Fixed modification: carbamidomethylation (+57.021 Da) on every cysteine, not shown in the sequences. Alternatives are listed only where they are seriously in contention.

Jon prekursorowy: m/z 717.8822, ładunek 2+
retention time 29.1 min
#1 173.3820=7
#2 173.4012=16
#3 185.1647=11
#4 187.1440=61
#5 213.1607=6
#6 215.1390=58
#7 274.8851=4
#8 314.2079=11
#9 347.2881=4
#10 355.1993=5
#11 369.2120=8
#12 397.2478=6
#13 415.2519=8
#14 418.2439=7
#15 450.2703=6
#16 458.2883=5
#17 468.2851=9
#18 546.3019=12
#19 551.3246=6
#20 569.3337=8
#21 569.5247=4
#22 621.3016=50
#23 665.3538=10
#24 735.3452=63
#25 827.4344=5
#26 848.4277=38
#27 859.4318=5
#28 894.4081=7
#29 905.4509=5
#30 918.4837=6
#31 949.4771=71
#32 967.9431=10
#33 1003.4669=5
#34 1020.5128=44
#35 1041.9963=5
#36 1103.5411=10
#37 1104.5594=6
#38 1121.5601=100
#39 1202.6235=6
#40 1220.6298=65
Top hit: TIVTATINPYRGE 0.99
Precursor error: -1.1 ppm; Cleavages seen: 7 of 12; Protein: DNA-directed RNA polymerase subunit beta (rpoB, A0A0D8FWV3); Protein positions: 155-167
Fragment ions: y10 = 1121.5601; y8 = 949.4771; y11 = 1220.6298; y6 = 735.3452; a2 = 187.1440; b2 = 215.1390; y5 = 621.3016; y9 = 1020.5128; y7 = 848.4277; int. IV-CO = 185.1647; b3 = 314.2079; y10-H2O = 1103.5411; b5-H2O = 468.2851; b6-H2O = 569.3337; b4 = 415.2519; int. IV = 213.1607; b4-H2O = 397.2478; y11-H2O = 1202.6235

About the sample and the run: The sample was obtained from Ferrimicrobium acidiphilum DSM 19497. The sample: run type: fraction series; strain: DSM 19497; material: cells; fraction: basic reverse phase fraction 09. Protein digestion was performed with trypsin. Spectra from Orbitrap Fusion, fragmentation method HCD.